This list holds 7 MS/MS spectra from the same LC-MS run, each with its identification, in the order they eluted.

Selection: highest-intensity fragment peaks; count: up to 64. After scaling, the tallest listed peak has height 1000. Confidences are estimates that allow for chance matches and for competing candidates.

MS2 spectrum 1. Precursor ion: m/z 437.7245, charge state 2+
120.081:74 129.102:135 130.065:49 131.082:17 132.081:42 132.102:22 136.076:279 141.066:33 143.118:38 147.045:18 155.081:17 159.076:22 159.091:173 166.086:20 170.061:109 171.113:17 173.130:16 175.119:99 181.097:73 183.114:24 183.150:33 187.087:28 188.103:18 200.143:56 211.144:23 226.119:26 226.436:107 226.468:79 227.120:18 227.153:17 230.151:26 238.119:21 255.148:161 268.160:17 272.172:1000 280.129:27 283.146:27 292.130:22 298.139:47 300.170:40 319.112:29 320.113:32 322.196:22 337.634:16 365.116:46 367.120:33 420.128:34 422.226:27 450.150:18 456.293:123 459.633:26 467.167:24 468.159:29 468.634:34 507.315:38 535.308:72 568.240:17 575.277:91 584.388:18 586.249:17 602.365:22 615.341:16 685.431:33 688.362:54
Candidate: WLTSDPR - high
Formula: C39H59N11O12 | Precursor error: -0.0 ppm | Neutral mass: 873.434 Da | Specificity: one end was not made by the enzyme
Ions assigned: imm(W) = 159.09; y1 = 175.12; y2-NH3 = 255.15; y2 = 272.17; b2 = 300.17; y5 = 575.28; y6 = 688.36

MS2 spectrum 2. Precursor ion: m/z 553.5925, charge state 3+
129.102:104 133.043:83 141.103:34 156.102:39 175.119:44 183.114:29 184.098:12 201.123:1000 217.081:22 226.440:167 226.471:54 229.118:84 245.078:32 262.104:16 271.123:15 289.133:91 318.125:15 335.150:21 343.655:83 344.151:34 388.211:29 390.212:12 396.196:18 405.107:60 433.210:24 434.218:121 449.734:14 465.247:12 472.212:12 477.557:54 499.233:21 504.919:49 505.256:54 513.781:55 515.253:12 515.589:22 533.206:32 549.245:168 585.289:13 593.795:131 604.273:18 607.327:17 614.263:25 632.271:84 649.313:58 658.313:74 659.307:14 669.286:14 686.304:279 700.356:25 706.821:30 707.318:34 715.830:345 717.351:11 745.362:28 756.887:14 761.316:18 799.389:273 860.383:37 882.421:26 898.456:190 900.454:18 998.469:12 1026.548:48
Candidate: DIDEC(+57.02)KVIHDVC(+57.02)R - very high
Formula: C67H111N21O24S2 | Precursor error: +0.3 ppm | Neutral mass: 1657.756 Da | Specificity: one end was not made by the enzyme
Ions assigned: imm(C(cam)) = 133.04; y1 = 175.12; a2 = 201.12; DE-CO internal = 217.08; b2 = 229.12; DE internal = 245.08; C(+57.02)K internal = 289.13; y2-NH3 = 318.13; y2 = 335.15; y5^2 = 343.66; DEC(+57.02) internal = 405.11; y3 = 434.22; y7^2 = 449.73; VIHD internal = 465.25; y11^3 = 477.56; y8^2 = 513.78; y12^3 = 515.25; y12^3+i = 515.59; DEC(+57.02)K internal = 533.21; y4 = 549.25; y9^2 = 593.80; b10-H2O^2 = 604.27; y10-H2O^2 = 649.31; y10^2 = 658.31; y5 = 686.30; y11-H2O^2 = 706.82; y11-NH3^2 = 707.32; y11^2 = 715.83; b6 = 761.32; y6 = 799.39; b7 = 860.38; y7 = 898.46; y8 = 1026.55

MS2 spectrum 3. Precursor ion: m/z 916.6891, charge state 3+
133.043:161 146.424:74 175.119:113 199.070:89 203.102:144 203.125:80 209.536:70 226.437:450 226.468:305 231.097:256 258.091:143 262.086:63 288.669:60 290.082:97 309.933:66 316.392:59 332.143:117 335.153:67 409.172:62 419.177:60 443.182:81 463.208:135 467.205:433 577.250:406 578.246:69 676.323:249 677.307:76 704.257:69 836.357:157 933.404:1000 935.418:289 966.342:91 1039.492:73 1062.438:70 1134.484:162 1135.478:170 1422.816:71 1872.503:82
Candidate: TETETC(+57.02)EDINEC(+57.02)ESNPC(+57.02)VNGAC(+57.02)R at M+3 - high; alternatively TETETC(+57.02)EDIN(+0.98)EC(+57.02)ESNPC(+57.02)VNGAC(+57.02)R at M+2 - very low
Deamidation and a 13C precursor both add about 1 Da.
Formula: C103H165N33O47S4 | Neutral mass: 2747.045 Da (M+3 peak)
Ions assigned, taking the likeliest candidate: imm(C(cam)) = 133.04; y1 = 175.12; a2 = 203.10; b2 = 231.10; PC(+57.02) internal = 258.09; TC(+57.02) internal = 262.09; C(+57.02)E internal = 290.08; b3 = 332.14; y2 = 335.15; b4-H2O = 443.18; y4 = 463.21; y8^2 = 467.21; y5 = 577.25; y6 = 676.32; b6-H2O = 704.26; y7 = 836.36; y8 = 933.40; b8 = 966.34; y10 = 1134.48; y10+i = 1135.48

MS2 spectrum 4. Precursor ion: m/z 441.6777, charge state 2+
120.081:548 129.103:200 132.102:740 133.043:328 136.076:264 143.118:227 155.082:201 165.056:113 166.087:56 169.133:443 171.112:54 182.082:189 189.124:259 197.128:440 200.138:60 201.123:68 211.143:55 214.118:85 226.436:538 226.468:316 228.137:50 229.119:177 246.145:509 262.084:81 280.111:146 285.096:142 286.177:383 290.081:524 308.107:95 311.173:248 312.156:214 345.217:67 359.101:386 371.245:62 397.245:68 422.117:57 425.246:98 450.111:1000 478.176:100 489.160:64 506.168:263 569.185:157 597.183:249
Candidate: C(+57.02)EC(+57.02)FPGL - high
Formula: C37H55N9O12S2 | Precursor error: -0.4 ppm | Neutral mass: 881.341 Da | Specificity: one end was not made by the enzyme
Ions assigned: imm(F) = 120.08; y1 = 132.10; a1 = 133.04; PG internal = 155.08; y2-H2O = 171.11; y2 = 189.12; a2 = 262.08; C(+57.02)F-CO internal = 280.11; y3 = 286.18; b2 = 290.08; C(+57.02)F internal = 308.11; a3 = 422.12; b3 = 450.11; a4 = 569.19; b4 = 597.18

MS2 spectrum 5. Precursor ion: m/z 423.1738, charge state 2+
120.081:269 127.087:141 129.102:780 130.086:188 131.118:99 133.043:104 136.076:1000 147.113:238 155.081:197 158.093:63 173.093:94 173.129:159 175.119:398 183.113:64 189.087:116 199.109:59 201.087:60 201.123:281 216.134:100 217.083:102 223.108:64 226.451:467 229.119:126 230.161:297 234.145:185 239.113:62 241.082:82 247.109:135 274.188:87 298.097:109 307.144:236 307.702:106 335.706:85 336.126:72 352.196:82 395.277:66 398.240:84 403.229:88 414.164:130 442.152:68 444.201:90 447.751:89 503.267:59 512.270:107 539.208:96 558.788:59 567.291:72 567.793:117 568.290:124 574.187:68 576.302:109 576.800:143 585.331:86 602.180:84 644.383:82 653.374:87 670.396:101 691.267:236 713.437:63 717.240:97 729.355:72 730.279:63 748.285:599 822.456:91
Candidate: PGSC(+57.02)HC(+57.02)K - very high
Formula: C32H52N12O11S2 | Precursor error: +1.2 ppm | Neutral mass: 844.333 Da | Specificity: one end was not made by the enzyme
Ions assigned: a2 = 127.09; y1-H2O = 129.10; y1-NH3 = 130.09; imm(C(cam)) = 133.04; y1 = 147.11; b2 = 155.08; y2 = 307.14; parent-H2O^2 = 414.16; GSC(+57.02)H internal = 442.15; y3 = 444.20; b5 = 539.21; y5 = 691.27; y6-H2O = 730.28; y6 = 748.29

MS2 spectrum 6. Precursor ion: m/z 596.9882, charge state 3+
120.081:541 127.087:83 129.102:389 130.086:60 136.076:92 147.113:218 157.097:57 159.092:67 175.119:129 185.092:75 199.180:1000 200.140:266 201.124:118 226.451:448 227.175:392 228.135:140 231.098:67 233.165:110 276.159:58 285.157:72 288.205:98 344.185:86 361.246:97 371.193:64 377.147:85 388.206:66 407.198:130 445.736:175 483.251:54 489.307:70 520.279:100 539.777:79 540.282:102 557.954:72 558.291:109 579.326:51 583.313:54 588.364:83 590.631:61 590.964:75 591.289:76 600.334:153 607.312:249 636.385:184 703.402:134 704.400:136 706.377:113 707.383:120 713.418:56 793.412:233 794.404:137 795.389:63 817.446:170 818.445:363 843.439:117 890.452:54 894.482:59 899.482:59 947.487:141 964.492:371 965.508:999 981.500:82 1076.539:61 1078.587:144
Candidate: TKLQEIEGPSVSIMEK - very high
Formula: C77H133N19O27S | Precursor error: +5.0 ppm | Neutral mass: 1787.943 Da | Specificity: one end was not made by the enzyme
Ions assigned: y1-H2O = 129.10; y1-NH3 = 130.09; y1 = 147.11; y7-H2O^2 = 388.21; y3 = 407.20; y8^2 = 445.74; y4 = 520.28; b5-NH3 = 583.31; b5 = 600.33; y5 = 607.31; y6 = 706.38; b6 = 713.42; y7 = 793.41; b8 = 899.48; y9 = 947.49

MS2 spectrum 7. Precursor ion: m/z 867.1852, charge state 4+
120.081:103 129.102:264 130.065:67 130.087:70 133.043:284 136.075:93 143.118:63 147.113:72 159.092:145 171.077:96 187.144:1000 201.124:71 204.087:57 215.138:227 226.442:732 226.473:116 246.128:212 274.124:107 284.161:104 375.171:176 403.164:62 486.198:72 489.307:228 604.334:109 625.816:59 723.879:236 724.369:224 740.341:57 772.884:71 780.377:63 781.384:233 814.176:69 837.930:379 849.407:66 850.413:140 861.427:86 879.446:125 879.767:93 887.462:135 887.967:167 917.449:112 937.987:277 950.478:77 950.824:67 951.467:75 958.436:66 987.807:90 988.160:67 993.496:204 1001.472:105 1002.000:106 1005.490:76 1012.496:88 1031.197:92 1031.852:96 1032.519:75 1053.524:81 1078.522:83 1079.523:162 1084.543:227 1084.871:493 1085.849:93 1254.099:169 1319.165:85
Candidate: TIC(+57.02)IETIKGTC(+57.02)WQTVIDGRC(+57.02)EININ(+0.98)GATLK - high
Formula: C147H245N41O49S3 | Precursor error: +0.4 ppm | Neutral mass: 3464.712 Da
Ions assigned: y1-H2O = 129.10; y1-NH3 = 130.09; imm(C(cam)) = 133.04; y1 = 147.11; imm(W) = 159.09; a2 = 187.14; TV internal = 201.12; b2 = 215.14; IC(+57.02)-CO internal = 246.13; IC(+57.02) internal = 274.12; b3 = 375.17; C(+57.02)IE internal = 403.16; y5 = 489.31; y6 = 604.33; y13^2 = 723.88; y14-NH3^2 = 772.88; y14^2 = 781.38; y15^2 = 837.93; y16^2 = 887.46; y16^2+i = 887.97; y17^2 = 937.99; y25^3 = 950.48; y26^3 = 993.50; y18^2 = 1002.00; y27^3 = 1031.20; y28^3 = 1084.54; y28^3+i = 1084.87; y22^2 = 1254.10

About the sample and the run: organism=Homo sapiens. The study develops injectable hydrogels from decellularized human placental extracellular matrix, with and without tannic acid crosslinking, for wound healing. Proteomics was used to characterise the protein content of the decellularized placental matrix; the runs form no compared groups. Placental ECM proteins extracted, trypsin digested, C18 desalted; label-free reverse-phase nanoLC (Vanquish Neo) on Orbitrap Exploris 480 with FAIMS Pro. Sample conditions: material: decellularized placental extracellular matrix. Protein cleavage by trypsin. Instrument for these spectra: Orbitrap Exploris 480.